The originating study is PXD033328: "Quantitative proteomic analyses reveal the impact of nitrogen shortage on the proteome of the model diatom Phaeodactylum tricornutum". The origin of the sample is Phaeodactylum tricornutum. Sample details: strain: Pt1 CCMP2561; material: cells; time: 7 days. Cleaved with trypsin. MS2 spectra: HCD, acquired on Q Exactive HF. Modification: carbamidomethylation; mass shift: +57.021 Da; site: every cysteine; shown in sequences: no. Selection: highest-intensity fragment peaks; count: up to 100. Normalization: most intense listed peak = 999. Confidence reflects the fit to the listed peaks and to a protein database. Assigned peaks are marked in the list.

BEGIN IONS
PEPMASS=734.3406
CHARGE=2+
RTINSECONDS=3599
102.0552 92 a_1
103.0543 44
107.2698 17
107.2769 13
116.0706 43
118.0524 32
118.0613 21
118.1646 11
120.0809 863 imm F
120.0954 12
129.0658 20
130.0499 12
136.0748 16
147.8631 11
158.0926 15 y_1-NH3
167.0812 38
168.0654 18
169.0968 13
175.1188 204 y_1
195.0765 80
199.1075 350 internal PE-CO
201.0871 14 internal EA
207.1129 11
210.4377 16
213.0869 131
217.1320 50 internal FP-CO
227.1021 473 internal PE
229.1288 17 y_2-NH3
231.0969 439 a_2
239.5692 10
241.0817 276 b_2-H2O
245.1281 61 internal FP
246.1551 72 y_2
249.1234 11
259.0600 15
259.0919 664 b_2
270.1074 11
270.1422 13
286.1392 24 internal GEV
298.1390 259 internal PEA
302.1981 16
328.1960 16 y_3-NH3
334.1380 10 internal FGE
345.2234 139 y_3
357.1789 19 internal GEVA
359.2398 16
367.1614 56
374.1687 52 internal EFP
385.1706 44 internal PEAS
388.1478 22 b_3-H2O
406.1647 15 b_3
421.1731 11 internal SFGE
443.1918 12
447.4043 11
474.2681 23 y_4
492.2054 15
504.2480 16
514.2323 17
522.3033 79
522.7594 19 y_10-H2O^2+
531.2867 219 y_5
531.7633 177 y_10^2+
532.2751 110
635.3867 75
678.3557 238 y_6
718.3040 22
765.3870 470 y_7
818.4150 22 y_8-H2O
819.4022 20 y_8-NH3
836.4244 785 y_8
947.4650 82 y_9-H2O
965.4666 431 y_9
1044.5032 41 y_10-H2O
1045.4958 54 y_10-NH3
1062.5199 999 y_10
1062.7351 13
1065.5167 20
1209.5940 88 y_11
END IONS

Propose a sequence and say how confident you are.
1. EEFPEASFGEVAR	0.99

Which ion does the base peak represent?
The signal at m/z 1062.5199 is annotated y_10: the last 10 residues (PEASFGEVAR), charge 1+.